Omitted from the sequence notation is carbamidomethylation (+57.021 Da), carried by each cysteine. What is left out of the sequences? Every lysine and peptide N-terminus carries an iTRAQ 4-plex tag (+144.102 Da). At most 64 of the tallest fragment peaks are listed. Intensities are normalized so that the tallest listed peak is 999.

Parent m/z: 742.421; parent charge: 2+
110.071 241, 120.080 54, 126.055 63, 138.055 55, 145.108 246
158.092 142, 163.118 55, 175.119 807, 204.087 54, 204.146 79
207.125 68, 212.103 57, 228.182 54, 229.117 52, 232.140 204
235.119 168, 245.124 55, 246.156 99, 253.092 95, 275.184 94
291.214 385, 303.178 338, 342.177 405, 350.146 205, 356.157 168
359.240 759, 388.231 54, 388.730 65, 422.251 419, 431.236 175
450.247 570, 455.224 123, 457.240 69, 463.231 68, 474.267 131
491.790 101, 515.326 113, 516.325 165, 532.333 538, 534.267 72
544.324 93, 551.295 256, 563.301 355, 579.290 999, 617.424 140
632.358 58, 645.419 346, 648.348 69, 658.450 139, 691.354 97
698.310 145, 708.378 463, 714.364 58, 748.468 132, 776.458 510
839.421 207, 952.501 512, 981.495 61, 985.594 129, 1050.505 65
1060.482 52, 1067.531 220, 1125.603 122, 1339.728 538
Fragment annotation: 175.119 = y(1), 246.156 = y(2), 359.240 = y(3), 474.267 = y(4), 708.378 = y(6), 839.421 = y(7), 952.501 = y(8), 1067.531 = y(9), 534.267 = y(9)^2, 532.333 = b(2), 645.419 = b(3), 776.458 = b(4), 1125.603 = b(7), 563.301 = b(7)^2, 158.092 = y(1)-NH3, 457.240 = y(4)-NH3, 691.354 = y(6)-NH3, 1050.505 = y(9)-NH3, 617.424 = a(3), 748.468 = a(4), 207.125 = int(PH-CO), 229.117 = int(DL), 235.119 = int(PH), 253.092 = int(HD), 350.146 = int(PHD), 463.231 = int(PHDL), 110.071 = Imm-H, 145.108 = cleaved tag
ID: KDLMPHDLAR - 99%
Modified residues: only the fixed ones; Elemental formula: C59[13C]6H110N18[15N]2O17S; Cleavages seen: 8 of 9; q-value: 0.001; Protein match: Trifunctional enzyme subunit beta, mitochondrial (Hadhb, Q99JY0); Position in protein: 73-82; Species: Mus musculus; Precursor neutral mass: 1482.827 Da; Cleavage: one end was not made by the enzyme; Order not shown by the fragments: P5-H6

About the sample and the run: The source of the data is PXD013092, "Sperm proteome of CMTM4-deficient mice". organism=Mus musculus. Recorded for this sample: material: sperm; itraq mix: Cmtm4 knockout and wild type. Proteins were digested with trypsin. Acquisition instrument: Q Exactive.